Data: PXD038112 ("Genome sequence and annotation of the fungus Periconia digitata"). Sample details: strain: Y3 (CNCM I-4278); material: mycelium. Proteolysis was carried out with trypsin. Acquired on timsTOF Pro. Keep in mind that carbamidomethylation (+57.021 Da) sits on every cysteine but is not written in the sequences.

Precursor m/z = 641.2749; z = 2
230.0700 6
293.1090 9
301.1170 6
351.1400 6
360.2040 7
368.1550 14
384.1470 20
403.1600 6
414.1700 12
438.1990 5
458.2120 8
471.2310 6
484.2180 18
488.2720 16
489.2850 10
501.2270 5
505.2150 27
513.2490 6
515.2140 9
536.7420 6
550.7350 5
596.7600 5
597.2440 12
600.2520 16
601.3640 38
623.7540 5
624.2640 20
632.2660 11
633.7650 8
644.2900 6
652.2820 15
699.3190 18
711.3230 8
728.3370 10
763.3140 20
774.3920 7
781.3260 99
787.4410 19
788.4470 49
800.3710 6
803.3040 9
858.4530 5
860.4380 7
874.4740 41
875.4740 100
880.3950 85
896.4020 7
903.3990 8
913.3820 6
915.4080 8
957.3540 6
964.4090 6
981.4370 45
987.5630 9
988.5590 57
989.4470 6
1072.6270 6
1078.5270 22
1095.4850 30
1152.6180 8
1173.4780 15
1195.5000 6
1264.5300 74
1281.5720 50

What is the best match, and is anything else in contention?
ADNTVEFHWY (very high)

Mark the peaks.
y2 = 368.1550, y3 = 505.2150, y4 = 652.2820, y5 = 781.3260, y6 = 880.3950, y7 = 981.4370, y8 = 1095.4850, b3 = 301.1170, b5 = 501.2270, b9^2 = 550.7350, y5-H2O = 763.3140, y9-H2O^2 = 596.7600, y9-NH3^2 = 597.2440, b4-H2O = 384.1470, p-H2O^2 = 632.2660, internal EFHW = 600.2520

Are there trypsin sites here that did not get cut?
No missed cleavages.

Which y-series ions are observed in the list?
y2, y3, y4, y5, y6, y7 and y8.